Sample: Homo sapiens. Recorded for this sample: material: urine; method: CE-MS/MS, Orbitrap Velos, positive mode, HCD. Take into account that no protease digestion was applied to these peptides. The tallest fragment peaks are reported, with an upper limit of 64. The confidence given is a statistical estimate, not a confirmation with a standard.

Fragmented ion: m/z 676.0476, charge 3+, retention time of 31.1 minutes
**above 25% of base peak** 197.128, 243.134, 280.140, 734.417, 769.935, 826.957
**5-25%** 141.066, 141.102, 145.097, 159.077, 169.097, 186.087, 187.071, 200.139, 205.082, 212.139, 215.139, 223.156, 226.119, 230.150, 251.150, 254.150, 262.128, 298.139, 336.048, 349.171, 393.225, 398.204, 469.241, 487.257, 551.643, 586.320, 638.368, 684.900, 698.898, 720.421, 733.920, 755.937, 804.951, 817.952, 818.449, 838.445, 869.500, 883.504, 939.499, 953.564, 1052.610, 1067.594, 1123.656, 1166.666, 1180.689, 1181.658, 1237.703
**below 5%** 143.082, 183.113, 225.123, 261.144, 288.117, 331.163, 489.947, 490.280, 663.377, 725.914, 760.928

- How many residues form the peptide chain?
  Residues: 20.

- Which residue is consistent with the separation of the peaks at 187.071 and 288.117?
  The two peaks differ by 101.046; this matches threonine (T), residue mass 101.048.

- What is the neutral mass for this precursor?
  Take the m/z, subtract 1.00728, multiply what remains by 3, and you get 2025.121 Da.

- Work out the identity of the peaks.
  261.144 is y2+; 187.071 is b2+; 288.117 is b3+; 586.320 is b6+; 663.377 is b13++; 698.898 is b14++; 734.417 is b15++; 769.935 is b16++; 826.957 is b17++; 883.504 is b18++; 243.134 is y2-H2O+; 398.204 is b4-H2O+; 469.241 is b5-H2O+; 1052.610 is b10-H2O+; 760.928 is b16-H2O++; 817.952 is b17-H2O++; 818.449 is b17-NH3++; 939.499 is b19-NH3++; 159.077 is a2+; 143.082 is internal AA; 186.087 is internal AN; 200.139 is internal KA; 212.139 is internal TK-H2O; 226.119 is internal PGA; 230.150 is internal TK

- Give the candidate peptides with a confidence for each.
  1) GETKAVKTVRTPGAAANLEL (99%)

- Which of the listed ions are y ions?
  y2.